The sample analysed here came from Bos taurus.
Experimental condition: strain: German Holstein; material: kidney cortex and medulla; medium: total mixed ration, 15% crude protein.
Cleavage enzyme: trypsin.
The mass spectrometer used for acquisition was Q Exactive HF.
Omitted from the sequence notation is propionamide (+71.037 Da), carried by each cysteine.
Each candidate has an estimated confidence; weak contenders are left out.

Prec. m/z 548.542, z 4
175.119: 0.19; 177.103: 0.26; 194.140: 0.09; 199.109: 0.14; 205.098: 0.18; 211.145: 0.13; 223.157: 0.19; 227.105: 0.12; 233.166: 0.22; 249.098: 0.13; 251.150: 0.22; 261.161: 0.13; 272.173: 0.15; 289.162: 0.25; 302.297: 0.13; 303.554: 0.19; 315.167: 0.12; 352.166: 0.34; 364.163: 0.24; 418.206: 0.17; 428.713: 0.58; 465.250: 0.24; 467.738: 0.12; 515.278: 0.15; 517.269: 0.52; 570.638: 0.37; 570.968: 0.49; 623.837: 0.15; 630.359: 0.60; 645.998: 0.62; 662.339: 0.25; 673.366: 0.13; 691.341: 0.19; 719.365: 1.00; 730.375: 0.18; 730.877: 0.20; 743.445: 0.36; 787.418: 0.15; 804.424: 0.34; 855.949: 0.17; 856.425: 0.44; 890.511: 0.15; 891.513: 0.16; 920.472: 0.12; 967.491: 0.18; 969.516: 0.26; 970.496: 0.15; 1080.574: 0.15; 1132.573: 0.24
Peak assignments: {"y1 +R": 175.119, "y2 +P": 272.173, "y4 +GW": 515.278, "y5 +F": 662.339, "y6 +G": 719.365, "y7 +H": 856.425, "y7^2": 428.713, "y8 +L": 969.516, "y9 +Y": 1132.573, "y12^2 +DVI": 730.375, "y14^3 +HI": 570.638, "y16^3 +PE": 645.998, "internal PEH": 364.163, "internal HIDV": 465.250, "internal PEHIDV": 691.341, "y14^3 M+1": 570.968, "y12^2 M+1": 730.877}
Proposed peptide: AAIPEHIDVIYLHGFGWPR - 99%
PTMs: none
Chemical formula: C105H151N27O25
Source protein: Peroxisomal bifunctional enzyme (EHHADH, A0AAA9SND8)
Protein positions: 640-658
Neutral mass: 2190.139 Da
Specificity: one end was not made by the enzyme